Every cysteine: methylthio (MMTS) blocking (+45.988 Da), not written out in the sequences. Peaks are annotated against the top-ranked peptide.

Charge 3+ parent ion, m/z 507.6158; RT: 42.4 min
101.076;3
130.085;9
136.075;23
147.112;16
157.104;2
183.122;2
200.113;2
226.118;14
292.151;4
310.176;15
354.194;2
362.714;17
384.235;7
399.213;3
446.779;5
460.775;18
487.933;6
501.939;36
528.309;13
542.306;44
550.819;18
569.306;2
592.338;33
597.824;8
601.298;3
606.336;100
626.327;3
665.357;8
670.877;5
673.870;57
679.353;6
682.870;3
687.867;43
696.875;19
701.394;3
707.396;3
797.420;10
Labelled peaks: y(1) +K 147.112, y(2) +Y 310.176, y(4) +YQ 601.298, y(6) +PV 797.420, y(6)^2+ 399.213, y(9)^2+ +PSR 569.306, y(10)^2+ +N 626.327, y(11)^2+ +L 682.870, b(3) +RLN 384.235, b(6)^2+ +PSR 362.714, b(8)^2+ +PV 460.775, b(9)^2+ +Y 542.306, b(10)^2+ +Q 606.336, b(11)^2+ +Y 687.867, y(1)-NH3 130.085, y(11)-H2O^2+ 673.870, b(6)-NH3 707.396, b(10)-NH3^2+ 597.824, b(11)-NH3^2+ 679.353, prec-NH3^3+ 501.939, imm(Y) 136.075
What it could be:
#1 RLNPSRPVYQYK, 99%
Theoretical neutral mass: 1519.8259 Da; Mass error: -0.2 ppm; Matched intensity: 75%; Backbone bonds with an ion: 8 of 11; Measured neutral mass: 1519.826 Da; Cleavage: one end was not made by the enzyme; Order taken from the database: P4-R6, P7-V8

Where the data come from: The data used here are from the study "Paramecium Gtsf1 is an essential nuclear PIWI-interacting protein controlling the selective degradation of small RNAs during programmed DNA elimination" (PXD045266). The sample is from Paramecium triaurelia. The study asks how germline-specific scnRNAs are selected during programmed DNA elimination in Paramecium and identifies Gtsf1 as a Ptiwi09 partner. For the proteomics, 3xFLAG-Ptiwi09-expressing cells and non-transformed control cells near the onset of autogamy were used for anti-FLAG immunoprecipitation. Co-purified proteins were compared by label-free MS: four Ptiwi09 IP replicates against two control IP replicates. Recorded for this sample: strain: 51; material: whole cells; time: about 1.5 h before onset of autogamy; extract: anti-FLAG immunoprecipitation. Proteolysis was carried out with trypsin. Which instrument? LTQ Orbitrap Elite.